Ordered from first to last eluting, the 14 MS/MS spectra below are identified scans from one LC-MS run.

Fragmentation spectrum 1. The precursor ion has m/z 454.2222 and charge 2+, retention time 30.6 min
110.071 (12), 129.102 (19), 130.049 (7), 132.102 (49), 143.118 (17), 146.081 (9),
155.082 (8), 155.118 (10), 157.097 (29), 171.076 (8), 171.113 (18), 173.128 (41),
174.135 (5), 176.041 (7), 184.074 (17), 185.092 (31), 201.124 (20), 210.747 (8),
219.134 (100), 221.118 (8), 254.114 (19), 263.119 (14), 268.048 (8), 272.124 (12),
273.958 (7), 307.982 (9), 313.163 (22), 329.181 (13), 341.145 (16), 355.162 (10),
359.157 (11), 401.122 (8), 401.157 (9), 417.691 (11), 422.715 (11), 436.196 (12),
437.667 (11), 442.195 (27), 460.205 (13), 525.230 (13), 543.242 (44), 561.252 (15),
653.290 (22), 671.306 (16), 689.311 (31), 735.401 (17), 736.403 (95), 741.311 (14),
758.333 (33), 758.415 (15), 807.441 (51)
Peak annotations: 132.10: y1 +L; 219.13: y2 +S; 185.09: b2 +SP; 272.12: b3 +S; 359.16: b4 +S; 460.21: b5 +T; 561.25: b6 +T; 689.31: b7 +Q; 201.12: y2-H2O; 329.18: y3-H2O; 254.11: b3-H2O; 341.15: b4-H2O; 442.20: b5-H2O; 543.24: b6-H2O; 671.31: b7-H2O; 758.33: b8-H2O; 157.10: a2
Candidate: SPSSTTQSL (confident)
Mass error: +0.4 ppm
Neutral mass: 906.430 Da

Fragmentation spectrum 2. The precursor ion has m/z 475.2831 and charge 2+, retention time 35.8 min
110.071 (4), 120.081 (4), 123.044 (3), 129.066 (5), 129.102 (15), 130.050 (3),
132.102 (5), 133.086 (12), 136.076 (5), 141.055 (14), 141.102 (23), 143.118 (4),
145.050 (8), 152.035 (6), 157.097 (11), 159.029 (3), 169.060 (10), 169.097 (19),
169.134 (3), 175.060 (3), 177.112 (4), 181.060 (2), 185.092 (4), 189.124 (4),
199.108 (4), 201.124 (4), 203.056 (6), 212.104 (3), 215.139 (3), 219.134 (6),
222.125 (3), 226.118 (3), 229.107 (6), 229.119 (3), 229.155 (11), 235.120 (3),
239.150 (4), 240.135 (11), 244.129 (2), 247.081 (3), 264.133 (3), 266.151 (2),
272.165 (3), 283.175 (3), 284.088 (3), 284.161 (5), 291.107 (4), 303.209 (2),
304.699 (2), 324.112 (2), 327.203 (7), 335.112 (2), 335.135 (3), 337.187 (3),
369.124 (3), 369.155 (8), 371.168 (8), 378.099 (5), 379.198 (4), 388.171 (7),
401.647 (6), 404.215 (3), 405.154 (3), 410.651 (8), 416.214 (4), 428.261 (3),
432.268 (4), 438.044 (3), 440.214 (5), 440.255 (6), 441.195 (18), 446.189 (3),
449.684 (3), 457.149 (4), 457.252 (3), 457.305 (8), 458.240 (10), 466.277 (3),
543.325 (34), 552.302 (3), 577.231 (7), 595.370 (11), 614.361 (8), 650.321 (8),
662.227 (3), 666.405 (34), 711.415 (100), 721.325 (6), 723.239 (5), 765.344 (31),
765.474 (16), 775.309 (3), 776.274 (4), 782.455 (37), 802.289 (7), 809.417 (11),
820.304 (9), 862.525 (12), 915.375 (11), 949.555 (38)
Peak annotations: 132.10: y1 +L; 595.37: y5; 666.41: y6 +A; 765.47: y7 +V; 862.53: y8 +P; 185.09: b2 +SP; 284.16: b3 +V; 266.15: b3-H2O; 337.19: b4-H2O; 157.10: a2; 466.28: precursor-H2O²⁺; 949.56: precursor; 110.07: immonium H
Candidate: SPVAHRVAL (probable)
Mass error: +1.2 ppm
Neutral mass: 948.552 Da
Another precursor seems to contribute: APAPAPARSL/2 at m/z 475.77, with 169.10: b2; 219.13: y2; 240.14: b3; 543.33: y5; 614.36: y6; 711.42: y7; 782.46: y8

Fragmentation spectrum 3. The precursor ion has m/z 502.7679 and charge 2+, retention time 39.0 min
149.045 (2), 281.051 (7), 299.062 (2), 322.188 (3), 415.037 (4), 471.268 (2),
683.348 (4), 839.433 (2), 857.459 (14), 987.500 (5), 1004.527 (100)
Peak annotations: 322.19: y2 +RF; 471.27: b5; 683.35: b7 +PD; 839.43: b8 +R; 1004.53: precursor
Candidate: RASGVPDRF (probable)
Mass error: +1.3 ppm
Neutral mass: 1003.521 Da

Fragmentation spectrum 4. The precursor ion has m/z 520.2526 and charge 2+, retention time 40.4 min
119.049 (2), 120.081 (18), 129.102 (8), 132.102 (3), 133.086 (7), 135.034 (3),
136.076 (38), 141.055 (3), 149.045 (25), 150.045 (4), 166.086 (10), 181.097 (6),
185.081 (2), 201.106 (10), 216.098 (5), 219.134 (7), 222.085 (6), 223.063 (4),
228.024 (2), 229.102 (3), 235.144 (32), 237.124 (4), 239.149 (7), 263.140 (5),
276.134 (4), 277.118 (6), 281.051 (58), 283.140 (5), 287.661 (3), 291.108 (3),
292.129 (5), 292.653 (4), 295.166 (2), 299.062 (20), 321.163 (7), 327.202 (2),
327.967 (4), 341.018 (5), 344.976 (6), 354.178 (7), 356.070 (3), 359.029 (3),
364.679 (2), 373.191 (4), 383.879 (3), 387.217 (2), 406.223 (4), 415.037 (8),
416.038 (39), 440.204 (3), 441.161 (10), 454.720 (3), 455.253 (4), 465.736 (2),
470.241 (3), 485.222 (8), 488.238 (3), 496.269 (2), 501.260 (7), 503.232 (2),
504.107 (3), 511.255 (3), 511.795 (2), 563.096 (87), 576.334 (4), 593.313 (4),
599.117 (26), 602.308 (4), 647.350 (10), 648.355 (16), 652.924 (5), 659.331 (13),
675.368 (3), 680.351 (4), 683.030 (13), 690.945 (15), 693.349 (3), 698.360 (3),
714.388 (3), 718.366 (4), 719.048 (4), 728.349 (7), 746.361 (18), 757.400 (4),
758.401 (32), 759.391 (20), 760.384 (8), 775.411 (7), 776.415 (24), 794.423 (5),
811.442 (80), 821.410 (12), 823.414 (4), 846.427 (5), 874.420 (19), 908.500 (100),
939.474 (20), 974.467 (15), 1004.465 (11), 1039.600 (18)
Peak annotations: 166.09: y1 +F; 387.22: b3 +RVM; 501.26: b4 +N; 602.31: b5 +T; 659.33: b6 +G; 746.36: b7 +S; 874.42: b8 +Q; 276.13: y2-H2O; 277.12: y2-NH3; 239.15: b2-NH3; 292.65: b5-H2O²⁺; 321.16: b6-H2O²⁺; 728.35: b7-H2O; 364.68: b7-H2O²⁺; 718.37: a7; 846.43: a8; 120.08: immonium F
Candidate: RVMNTGSQF (probable)
Mass error: -1.0 ppm
Neutral mass: 1038.491 Da

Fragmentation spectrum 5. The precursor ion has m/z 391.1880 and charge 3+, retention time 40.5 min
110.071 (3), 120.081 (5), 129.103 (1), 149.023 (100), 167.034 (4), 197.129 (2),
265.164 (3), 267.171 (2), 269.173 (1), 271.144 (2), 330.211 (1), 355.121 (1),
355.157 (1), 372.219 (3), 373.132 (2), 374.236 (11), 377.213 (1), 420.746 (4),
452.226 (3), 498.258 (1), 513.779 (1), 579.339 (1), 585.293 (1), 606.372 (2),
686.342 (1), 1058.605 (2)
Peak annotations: 498.26: y3 +HRW; 585.29: y4 +S; 686.34: y5 +T; 110.07: immonium H
Candidate: QLDETSHRW (probable)
Mass error: +0.3 ppm
Neutral mass: 1170.542 Da

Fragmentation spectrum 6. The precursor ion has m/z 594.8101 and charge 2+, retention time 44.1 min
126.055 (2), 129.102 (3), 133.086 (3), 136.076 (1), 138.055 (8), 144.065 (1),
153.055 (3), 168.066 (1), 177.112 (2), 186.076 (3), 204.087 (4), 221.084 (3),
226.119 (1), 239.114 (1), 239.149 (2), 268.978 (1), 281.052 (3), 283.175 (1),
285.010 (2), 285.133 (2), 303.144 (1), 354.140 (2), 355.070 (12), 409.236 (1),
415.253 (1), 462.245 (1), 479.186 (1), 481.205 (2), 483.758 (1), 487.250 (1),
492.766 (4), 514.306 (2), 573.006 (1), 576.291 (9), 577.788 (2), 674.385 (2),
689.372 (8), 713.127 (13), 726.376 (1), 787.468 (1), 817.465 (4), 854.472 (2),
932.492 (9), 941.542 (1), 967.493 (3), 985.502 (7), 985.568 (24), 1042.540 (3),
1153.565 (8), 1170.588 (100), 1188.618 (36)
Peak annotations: 462.25: y3 +TRW; 576.29: y4 +N; 689.37: y5 +L; 817.47: y6 +K; 409.24: y6²⁺; 932.49: y7 +D; 492.77: b8²⁺; 1042.54: y8-H2O; 239.11: b2-H2O; 354.14: b3-H2O; 967.49: b8-NH3; 483.76: b8-H2O²⁺; 1188.62: precursor
Candidate: QQDKLNTRW (probable)
Mass error: +0.8 ppm
Neutral mass: 1187.606 Da

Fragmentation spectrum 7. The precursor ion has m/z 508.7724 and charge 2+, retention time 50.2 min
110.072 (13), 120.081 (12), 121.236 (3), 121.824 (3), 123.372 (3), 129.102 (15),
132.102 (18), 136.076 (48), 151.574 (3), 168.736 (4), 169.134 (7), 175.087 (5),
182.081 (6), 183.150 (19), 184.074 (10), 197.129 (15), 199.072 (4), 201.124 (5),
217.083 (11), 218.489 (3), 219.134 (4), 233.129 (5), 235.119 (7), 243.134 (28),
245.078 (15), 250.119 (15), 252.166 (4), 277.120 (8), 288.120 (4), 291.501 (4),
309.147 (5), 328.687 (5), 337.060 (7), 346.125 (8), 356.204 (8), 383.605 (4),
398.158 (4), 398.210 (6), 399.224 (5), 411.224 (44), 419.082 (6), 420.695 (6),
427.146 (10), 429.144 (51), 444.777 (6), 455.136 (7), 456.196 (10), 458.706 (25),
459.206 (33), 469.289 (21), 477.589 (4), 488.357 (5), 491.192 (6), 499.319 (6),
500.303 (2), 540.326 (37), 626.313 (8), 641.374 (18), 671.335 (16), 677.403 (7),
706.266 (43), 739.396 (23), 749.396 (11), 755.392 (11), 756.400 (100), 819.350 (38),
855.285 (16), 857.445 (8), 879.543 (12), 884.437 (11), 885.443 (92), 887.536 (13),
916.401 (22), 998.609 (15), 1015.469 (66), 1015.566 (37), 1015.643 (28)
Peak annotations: 132.10: y1 +L; 356.20: b3 +RQA; 469.29: b4 +L; 540.33: b5 +A; 641.37: b6 +T; 756.40: b7 +D; 885.44: b8 +E; 243.13: y2-H2O; 459.21: y4-H2O; 857.45: a8; 288.12: int. ATD; 346.13: int. TDE
Candidate: RQALATDEL (confident)
Mass error: +0.4 ppm
Neutral mass: 1015.530 Da

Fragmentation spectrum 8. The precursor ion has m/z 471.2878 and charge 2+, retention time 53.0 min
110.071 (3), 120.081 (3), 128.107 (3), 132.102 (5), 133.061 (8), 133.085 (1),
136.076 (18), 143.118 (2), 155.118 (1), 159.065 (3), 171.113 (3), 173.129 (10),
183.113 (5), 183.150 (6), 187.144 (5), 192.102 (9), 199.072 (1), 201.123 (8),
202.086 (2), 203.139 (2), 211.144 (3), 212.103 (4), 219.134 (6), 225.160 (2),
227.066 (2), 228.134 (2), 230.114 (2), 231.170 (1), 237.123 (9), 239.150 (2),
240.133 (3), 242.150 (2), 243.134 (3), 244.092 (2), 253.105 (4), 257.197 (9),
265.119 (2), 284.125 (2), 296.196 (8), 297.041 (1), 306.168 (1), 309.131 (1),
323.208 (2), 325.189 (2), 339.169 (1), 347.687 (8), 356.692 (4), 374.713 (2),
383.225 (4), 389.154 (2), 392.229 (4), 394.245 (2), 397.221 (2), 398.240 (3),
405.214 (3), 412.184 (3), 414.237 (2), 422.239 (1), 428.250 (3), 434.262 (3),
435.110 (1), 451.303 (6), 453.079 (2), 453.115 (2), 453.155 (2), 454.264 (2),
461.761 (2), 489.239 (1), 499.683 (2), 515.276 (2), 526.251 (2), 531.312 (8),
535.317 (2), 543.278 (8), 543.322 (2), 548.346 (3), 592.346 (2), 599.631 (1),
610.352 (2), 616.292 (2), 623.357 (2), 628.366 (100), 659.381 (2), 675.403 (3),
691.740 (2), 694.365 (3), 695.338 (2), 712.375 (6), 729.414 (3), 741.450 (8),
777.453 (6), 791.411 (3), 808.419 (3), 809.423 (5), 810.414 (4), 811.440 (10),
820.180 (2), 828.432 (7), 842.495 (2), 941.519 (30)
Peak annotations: 132.10: y1 +L; 219.13: y2 +S; 306.17: y3 +S; 434.26: y4 +K; 531.31: y5 +P; 628.37: y6 +P; 741.45: y7 +I; 842.50: y8 +T; 201.12: b2 +VT; 610.35: y6-H2O; 183.11: b2-H2O; 296.20: b3-H2O; 173.13: a2; 323.21: int. PPK
Candidate: VTIPPKSSL (confident)
Mass error: +1.8 ppm
Neutral mass: 940.561 Da

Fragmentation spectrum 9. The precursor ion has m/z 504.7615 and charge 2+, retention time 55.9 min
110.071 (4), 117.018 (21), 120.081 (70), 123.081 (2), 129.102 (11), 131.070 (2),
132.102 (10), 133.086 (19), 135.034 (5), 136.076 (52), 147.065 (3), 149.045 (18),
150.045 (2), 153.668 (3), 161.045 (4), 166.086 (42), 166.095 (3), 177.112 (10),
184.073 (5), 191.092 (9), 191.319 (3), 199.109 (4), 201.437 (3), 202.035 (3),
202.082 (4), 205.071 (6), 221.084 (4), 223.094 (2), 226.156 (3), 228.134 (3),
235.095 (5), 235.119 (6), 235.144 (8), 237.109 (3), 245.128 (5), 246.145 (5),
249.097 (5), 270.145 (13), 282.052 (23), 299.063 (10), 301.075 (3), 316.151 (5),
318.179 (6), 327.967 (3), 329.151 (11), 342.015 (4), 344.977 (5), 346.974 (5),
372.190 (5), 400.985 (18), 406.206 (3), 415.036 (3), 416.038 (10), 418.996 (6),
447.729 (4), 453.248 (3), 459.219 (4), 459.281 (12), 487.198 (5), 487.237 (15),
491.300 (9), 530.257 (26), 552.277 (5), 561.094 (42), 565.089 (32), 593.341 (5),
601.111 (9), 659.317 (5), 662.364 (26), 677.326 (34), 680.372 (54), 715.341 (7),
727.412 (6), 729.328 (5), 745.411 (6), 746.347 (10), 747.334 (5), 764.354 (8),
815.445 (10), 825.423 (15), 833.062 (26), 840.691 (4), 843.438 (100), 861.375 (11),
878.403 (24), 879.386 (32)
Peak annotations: 166.09: y1 +F; 329.15: y2 +Y; 226.16: b2 +KP; 593.34: b6; 680.37: b7 +S; 843.44: b8 +Y; 662.36: b7-H2O; 825.42: b8-H2O; 815.45: a8; 552.28: int. PPVNGS; 120.08: immonium F; 136.08: immonium Y
Candidate: KPPVNGSYF (confident)
Mass error: +0.8 ppm
Neutral mass: 1007.508 Da
Another precursor seems to contribute: KQDSAFSNL/2 at m/z 505.25, with 132.10: y1; 246.15: y2; 372.19: b3; 459.22: b4; 530.26: b5; 677.33: b6; 764.35: b7; 878.40: b8

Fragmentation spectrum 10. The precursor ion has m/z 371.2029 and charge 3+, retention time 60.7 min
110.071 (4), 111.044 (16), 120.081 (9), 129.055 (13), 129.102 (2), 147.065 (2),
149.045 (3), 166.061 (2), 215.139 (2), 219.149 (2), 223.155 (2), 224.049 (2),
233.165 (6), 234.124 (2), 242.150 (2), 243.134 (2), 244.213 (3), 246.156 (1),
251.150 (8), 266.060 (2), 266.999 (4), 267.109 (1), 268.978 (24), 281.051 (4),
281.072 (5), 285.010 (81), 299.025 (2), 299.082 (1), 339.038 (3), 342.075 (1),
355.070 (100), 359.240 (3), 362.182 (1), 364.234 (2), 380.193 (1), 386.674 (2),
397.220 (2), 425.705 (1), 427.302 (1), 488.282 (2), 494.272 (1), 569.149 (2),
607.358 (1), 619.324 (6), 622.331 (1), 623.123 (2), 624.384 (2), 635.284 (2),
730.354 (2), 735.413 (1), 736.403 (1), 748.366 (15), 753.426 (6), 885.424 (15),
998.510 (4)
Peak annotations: 359.24: y3 +ARL; 488.28: y4 +E; 619.32: y5 +M; 748.37: y6 +E; 885.42: y7 +H; 998.51: y8 +L; 364.23: b3 +ILH; 730.35: y6-H2O; 110.07: immonium H
Candidate: ILHEMEARL (probable)
Mass error: +1.2 ppm
Neutral mass: 1110.587 Da

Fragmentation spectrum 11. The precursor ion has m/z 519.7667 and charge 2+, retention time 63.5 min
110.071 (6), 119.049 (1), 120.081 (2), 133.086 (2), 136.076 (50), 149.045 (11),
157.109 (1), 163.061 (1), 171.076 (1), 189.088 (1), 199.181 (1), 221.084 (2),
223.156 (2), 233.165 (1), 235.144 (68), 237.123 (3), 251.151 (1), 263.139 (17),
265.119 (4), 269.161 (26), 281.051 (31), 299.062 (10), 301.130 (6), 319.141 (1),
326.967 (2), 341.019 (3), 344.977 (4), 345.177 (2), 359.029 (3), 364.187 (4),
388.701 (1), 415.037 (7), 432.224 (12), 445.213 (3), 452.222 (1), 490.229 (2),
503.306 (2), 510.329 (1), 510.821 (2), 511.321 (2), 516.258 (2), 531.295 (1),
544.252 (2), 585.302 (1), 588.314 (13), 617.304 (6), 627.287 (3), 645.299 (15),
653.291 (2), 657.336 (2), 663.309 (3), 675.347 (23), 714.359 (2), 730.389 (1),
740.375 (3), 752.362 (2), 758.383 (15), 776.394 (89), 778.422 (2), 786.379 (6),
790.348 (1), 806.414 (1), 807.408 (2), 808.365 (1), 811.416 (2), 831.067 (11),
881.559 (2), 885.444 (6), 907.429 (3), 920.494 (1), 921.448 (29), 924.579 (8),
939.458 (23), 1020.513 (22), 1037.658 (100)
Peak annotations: 269.16: y2 +HI; 432.22: y3 +Y; 531.30: y4 +V; 588.31: y5 +G; 675.35: y6 +S; 776.39: y7 +T; 388.70: y7²⁺; 939.46: y8 +Y; 263.14: b2 +VY; 364.19: b3 +T; 907.43: b8; 251.15: y2-H2O; 657.34: y6-H2O; 758.38: y7-H2O; 921.45: y8-H2O; 490.23: b5-H2O; 752.36: b7-H2O; 445.21: b8-H2O²⁺; 235.14: a2; 171.08: int. TS-H2O; 189.09: int. TS; 237.12: int. YT-CO; 265.12: int. YT; 301.13: int. YH; 345.18: int. TSGV; 110.07: immonium H; 136.08: immonium Y
Candidate: VYTSGVYHI (confident)
Mass error: +0.6 ppm
Neutral mass: 1037.519 Da

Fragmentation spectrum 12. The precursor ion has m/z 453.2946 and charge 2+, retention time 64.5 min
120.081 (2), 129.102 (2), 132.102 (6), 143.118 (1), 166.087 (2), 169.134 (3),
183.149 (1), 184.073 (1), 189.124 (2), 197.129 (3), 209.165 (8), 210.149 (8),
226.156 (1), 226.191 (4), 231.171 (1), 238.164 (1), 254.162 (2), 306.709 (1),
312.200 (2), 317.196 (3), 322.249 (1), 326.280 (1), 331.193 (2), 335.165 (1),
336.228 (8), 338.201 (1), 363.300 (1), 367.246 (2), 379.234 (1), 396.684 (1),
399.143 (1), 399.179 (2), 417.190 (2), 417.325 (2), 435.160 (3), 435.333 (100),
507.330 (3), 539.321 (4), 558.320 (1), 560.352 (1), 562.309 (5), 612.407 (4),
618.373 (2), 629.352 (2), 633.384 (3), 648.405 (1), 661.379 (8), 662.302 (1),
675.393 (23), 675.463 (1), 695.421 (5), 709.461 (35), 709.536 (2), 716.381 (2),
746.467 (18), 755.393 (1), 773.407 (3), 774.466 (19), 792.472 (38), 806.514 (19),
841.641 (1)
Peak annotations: 132.10: y1 +I; 612.41: y6; 306.71: y6²⁺; 709.46: y7 +P; 806.51: y8 +P; 197.13: b2 +VP; 379.23: b8-NH3²⁺; 169.13: a2
Candidate: VPPPLAKAI (confident)
Mass error: +0.1 ppm
Neutral mass: 904.575 Da
Another precursor seems to contribute: IPRPPGGVL/2 at m/z 453.28, with 231.17: y2; 367.25: b3; 539.32: y6; 618.37: b6; 675.39: b7; 695.42: y7; 774.47: b8; 792.47: y8

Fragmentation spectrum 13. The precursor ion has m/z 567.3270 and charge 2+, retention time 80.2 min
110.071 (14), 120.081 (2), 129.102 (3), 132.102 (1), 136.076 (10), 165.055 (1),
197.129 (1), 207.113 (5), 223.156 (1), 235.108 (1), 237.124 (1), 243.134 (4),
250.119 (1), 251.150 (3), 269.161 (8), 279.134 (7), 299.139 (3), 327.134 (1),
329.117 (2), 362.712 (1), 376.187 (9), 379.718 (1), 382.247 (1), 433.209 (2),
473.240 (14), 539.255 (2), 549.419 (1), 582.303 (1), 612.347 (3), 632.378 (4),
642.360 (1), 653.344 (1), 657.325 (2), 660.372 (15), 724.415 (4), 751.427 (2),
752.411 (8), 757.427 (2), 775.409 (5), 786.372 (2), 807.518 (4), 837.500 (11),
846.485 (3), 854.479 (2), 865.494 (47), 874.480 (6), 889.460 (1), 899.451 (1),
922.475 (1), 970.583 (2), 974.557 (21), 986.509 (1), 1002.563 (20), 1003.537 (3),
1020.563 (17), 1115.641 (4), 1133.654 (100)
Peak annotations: 132.10: y1 +L; 269.16: y2 +H; 382.25: y3 +L; 807.52: y7; 970.58: y8 +Y; 327.13: b2 +YY; 582.30: b4 +VR; 653.34: b5 +A; 752.41: b6 +V; 865.49: b7 +L; 1002.56: b8 +H; 251.15: y2-H2O; 299.14: a2; 724.42: a6; 837.50: a7; 974.56: a8; 1133.65: precursor; 110.07: immonium H; 136.08: immonium Y
Candidate: YYVRAVLHL (confident)
Mass error: +0.1 ppm
Neutral mass: 1132.639 Da

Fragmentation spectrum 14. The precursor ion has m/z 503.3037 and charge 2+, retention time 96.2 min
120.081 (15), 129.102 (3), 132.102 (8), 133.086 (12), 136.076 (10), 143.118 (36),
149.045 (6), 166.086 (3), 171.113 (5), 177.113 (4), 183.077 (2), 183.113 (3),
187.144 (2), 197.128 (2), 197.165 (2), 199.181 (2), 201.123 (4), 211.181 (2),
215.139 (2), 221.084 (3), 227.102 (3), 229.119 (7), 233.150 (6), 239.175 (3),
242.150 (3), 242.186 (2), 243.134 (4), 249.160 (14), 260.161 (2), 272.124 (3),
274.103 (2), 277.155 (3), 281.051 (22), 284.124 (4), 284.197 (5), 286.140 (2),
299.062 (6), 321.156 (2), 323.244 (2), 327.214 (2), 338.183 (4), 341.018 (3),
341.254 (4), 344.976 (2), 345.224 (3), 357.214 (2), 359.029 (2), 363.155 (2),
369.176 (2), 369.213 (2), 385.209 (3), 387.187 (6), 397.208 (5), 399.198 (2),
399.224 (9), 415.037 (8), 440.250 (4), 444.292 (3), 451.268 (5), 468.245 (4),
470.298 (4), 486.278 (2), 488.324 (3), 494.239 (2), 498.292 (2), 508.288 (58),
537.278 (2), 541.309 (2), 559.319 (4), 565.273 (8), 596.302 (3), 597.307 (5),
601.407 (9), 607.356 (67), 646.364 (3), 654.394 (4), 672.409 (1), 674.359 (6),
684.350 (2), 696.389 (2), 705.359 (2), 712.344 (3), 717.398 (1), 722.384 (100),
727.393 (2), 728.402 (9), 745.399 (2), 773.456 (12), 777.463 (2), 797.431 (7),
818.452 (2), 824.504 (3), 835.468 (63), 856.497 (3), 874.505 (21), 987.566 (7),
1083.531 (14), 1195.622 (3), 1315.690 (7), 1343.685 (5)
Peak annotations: 132.10: y1 +L; 233.15: y2 +T; 242.19: b2 +KL; 341.25: b3 +V; 488.32: b4 +F; 601.41: b5 +I; 773.46: b7 +GD; 874.51: b8 +T; 215.14: y2-H2O; 387.19: y4-H2O; 323.24: b3-H2O; 856.50: b8-H2O; 120.08: immonium F
Candidate: KLVFIGDTL (probable)
Mass error: +2.2 ppm
Neutral mass: 1004.593 Da
Another precursor seems to contribute: GLLDVGLRY/2 at m/z 503.29, with 171.11: b2; 284.20: b3; 338.18: y2; 399.22: b4; 451.27: y3; 498.29: b5; 508.29: y4; 607.36: y5; 722.38: y6; 824.50: b8; 835.47: y7

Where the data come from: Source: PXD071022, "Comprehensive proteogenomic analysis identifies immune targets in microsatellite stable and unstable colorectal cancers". Sample organism: Homo sapiens. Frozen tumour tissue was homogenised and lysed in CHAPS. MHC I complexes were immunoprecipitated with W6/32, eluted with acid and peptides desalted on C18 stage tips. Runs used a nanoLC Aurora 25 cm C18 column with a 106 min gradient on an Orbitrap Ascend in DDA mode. Sample conditions: material: primary tumor tissue (colon); clinical group: mucinous adenocarcinoma; extract: HLA class I peptides (W6/32 immunoprecipitation). The peptides were analyzed without enzymatic digestion. Instrument: Orbitrap Ascend.